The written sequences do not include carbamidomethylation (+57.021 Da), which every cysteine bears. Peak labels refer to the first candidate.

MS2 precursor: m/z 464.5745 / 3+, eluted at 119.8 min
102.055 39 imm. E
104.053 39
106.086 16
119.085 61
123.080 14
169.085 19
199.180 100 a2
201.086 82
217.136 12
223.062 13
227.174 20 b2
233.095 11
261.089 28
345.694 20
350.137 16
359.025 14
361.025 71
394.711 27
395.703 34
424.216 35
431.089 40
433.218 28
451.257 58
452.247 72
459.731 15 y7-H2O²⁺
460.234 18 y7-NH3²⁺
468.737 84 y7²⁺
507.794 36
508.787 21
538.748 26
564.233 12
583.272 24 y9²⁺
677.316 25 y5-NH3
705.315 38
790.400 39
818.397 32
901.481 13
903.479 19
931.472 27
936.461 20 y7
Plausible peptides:
- LINDLENYELR (35%)

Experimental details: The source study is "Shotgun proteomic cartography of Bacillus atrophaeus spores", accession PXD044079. Source species: Bacillus atrophaeus ATCC 9372. Enzyme used for proteolysis: trypsin. Measured on Q Exactive HF.